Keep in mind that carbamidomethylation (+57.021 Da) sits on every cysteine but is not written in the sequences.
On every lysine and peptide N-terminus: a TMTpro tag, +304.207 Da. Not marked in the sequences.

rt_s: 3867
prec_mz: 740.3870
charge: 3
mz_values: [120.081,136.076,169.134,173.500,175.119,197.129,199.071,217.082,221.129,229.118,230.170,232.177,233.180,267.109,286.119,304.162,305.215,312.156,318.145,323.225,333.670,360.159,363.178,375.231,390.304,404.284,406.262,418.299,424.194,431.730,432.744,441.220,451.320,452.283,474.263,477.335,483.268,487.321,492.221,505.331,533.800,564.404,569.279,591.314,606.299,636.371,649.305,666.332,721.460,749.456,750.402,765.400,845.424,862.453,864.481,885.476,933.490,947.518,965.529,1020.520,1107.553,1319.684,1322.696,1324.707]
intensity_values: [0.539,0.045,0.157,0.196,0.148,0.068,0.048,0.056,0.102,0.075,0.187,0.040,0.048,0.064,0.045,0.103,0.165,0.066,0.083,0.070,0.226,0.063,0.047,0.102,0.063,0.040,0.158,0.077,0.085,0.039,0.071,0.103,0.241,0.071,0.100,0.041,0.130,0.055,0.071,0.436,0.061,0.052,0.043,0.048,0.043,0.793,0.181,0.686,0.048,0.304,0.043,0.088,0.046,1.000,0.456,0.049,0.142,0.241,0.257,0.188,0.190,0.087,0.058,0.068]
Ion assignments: 175.119 (y1 +R), 304.162 (y2 +E), 441.220 (y3 +H), 569.279 (y4 +Q), 666.332 (y5 +P), 333.670 (y5++), 765.400 (y6 +V), 862.453 (y7 +P), 431.730 (y7++), 933.490 (y8 +A), 1020.520 (y9 +S), 1107.553 (y10 +S), 406.262 (b1 +T), 505.331 (b2 +V), 636.371 (b3 +M), 749.456 (b4 +L), 864.481 (b5 +D), 965.529 (b6 +T), 424.194 (y3-NH3), 649.305 (y5-NH3), 845.424 (y7-NH3), 487.321 (b2-H2O), 947.518 (b6-H2O), 477.335 (a2), 721.460 (a4), 169.134 (internal PV-CO), 197.129 (internal PV), 199.071 (internal DT-H2O), 217.082 (internal DT), 229.118 (internal LD), 267.109 (internal HE), 360.159 (internal MLD), 363.178 (internal PQH), 492.221 (internal PQHE), 120.081 (immonium F), 305.215 (intact tag)
Ranking:
1. TVMLDTFSSAPVPQHER 0.99
PTMs: only the fixed ones | Chemical formula: C91[13C]7H156N24[15N]2O30S | Monoisotopic mass: 2218.1377 Da | Matched intensity: 76% | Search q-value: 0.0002

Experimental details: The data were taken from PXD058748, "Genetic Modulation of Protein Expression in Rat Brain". Biological source: Rattus norvegicus. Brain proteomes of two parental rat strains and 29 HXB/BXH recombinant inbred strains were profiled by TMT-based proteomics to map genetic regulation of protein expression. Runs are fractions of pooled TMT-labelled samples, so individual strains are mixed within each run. The sample: material: whole brain. Enzymatic digestion was performed using trypsin. For these measurements the instrument was Orbitrap Fusion and fragmentation was done by HCD.